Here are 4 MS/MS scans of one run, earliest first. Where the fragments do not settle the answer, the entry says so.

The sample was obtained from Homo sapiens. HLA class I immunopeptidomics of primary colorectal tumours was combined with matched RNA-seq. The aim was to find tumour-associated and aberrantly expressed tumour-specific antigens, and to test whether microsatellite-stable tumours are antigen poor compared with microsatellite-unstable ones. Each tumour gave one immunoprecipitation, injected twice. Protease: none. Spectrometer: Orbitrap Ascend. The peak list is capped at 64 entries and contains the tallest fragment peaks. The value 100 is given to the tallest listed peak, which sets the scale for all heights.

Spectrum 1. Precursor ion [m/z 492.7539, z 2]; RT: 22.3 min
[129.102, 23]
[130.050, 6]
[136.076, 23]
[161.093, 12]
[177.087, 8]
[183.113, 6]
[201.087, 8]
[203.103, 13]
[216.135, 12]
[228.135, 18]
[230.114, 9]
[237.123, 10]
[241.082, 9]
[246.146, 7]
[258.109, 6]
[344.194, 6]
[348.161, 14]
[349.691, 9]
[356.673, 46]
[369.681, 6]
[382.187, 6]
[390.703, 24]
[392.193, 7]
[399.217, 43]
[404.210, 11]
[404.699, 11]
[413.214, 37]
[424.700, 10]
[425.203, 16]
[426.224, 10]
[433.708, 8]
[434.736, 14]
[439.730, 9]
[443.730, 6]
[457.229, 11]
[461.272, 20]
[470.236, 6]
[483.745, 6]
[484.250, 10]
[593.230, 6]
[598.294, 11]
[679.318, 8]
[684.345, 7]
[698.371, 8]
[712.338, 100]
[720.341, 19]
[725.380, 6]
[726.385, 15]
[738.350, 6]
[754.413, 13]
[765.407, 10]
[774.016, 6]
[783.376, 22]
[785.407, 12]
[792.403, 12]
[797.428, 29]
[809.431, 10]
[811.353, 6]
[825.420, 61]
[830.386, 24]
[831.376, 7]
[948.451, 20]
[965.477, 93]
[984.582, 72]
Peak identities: no ion series assigned
Best candidate: no peptide assigned

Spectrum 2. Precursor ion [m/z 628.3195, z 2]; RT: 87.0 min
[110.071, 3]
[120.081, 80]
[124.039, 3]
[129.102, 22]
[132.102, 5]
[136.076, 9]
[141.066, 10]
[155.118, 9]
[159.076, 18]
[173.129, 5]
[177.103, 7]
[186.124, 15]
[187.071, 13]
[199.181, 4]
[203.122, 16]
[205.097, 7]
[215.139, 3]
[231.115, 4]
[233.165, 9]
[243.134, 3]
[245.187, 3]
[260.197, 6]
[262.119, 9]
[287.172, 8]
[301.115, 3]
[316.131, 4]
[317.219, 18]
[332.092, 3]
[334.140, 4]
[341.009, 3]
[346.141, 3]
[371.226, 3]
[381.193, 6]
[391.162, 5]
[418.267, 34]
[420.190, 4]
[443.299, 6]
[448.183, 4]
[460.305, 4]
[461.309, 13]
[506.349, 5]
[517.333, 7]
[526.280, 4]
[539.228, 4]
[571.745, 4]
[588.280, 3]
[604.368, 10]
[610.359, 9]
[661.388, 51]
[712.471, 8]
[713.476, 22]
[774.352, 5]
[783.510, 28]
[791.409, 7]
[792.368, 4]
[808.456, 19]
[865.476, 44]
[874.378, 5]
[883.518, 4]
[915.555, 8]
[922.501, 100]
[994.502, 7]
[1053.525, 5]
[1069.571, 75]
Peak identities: no ion series assigned
Best candidate: none found

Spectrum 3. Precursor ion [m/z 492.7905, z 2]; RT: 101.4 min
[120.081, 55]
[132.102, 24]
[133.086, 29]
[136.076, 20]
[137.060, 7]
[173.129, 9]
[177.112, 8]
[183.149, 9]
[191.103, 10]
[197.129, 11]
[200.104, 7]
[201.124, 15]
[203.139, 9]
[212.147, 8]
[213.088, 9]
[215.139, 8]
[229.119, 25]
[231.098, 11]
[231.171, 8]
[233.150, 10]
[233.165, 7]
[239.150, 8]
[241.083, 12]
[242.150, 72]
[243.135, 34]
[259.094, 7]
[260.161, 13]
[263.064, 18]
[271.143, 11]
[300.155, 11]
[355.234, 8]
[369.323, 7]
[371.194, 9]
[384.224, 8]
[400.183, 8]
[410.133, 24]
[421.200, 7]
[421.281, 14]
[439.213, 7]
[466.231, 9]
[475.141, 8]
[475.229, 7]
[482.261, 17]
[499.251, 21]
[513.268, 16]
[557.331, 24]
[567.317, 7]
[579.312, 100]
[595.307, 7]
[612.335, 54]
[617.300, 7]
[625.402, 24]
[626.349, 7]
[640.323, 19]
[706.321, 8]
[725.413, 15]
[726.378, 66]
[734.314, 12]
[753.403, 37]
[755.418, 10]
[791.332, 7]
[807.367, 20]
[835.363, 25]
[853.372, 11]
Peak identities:
y1 +I 132.10
y2 +Q 260.16
b2 +VE 229.12
b3 +A 300.16
b4 +A 371.19
b5 +Q 499.25
b6 +L 612.34
b7 +L 725.41
y2-H2O 242.15
y2-NH3 243.14
y3-H2O 355.23
b6-NH3 595.31
a2 201.12
internal AAQ 271.14
internal AAQL 384.22
internal EAAQ 400.18
Best candidate: VEAAQLLQI
How sure: 98%
Formula: C44H77N11O14; Bond coverage: 7 of 8; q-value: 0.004; Protein: RNA-binding protein 10 (RBM10, P98175); Stretches of unproven order: V1-E2

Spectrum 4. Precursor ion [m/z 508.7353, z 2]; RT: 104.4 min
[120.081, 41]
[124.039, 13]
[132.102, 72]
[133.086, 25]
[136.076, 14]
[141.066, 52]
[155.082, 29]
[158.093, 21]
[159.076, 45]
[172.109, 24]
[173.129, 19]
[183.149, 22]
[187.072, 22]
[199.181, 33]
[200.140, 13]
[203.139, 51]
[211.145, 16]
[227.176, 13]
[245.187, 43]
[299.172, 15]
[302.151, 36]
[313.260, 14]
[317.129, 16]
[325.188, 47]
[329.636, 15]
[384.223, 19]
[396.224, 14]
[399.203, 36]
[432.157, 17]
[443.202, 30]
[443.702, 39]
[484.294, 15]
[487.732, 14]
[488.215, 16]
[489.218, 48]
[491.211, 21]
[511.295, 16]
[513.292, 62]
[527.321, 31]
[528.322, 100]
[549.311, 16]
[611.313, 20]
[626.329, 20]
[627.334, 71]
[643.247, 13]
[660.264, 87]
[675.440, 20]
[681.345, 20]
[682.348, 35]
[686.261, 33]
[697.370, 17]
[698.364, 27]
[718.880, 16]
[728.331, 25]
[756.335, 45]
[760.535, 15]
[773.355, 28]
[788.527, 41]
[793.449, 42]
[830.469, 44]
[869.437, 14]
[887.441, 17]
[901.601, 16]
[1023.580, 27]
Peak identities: no ion series assigned
Best candidate: not identified